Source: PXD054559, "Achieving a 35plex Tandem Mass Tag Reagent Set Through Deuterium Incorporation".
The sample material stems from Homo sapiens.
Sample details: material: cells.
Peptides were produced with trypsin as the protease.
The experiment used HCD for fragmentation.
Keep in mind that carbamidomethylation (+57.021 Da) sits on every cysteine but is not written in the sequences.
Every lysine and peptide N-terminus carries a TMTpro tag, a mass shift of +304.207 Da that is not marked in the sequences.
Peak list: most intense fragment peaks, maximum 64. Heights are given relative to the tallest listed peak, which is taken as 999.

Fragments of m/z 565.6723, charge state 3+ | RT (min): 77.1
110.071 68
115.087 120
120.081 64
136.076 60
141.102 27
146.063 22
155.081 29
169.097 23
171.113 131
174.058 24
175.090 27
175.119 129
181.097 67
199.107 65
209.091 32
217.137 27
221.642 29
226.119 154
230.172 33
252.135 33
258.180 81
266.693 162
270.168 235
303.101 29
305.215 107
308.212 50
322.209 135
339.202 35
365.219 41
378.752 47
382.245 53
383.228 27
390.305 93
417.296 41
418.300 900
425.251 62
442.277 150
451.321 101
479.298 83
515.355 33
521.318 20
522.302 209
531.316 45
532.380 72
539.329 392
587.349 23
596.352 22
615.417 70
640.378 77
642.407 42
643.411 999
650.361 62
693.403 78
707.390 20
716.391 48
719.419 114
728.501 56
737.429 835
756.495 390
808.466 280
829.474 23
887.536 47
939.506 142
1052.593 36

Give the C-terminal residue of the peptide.
Arginine, i.e. R.

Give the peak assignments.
[(175.119, "y1"), (442.277, "y4"), (221.642, "y4++"), (539.329, "y5"), (270.168, "y5++"), (640.378, "y6"), (737.429, "y7"), (808.466, "y8"), (939.506, "y9"), (1052.593, "y10"), (418.300, "b1"), (515.355, "b2"), (643.411, "b3"), (756.495, "b4"), (887.536, "b5"), (425.251, "y4-NH3"), (522.302, "y5-NH3"), (719.419, "y7-H2O"), (390.305, "a1"), (615.417, "a3"), (728.501, "a4"), (141.102, "internal AP-CO"), (155.081, "internal PG"), (169.097, "internal AP"), (171.113, "internal GL"), (181.097, "internal PT-H2O"), (199.107, "internal PT"), (226.119, "internal PQ"), (252.135, "internal PPG"), (339.202, "internal PQL"), (365.219, "internal PPGL"), (305.215, "cleaved tag")]

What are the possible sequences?
LPQLMAPTPPGLR, 0.99

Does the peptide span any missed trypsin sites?
Missed cleavages: none.

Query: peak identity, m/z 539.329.
At m/z 539.329 the ion is y5, which denotes the last 5 residues (PPGLR), charge 1+.

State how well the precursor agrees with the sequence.
m/z (calc) = 565.6697; error = +4.5 ppm.

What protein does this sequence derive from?
Dedicator of cytokinesis protein 6 (DOCK6, Q96HP0), residues 2022 to 2034.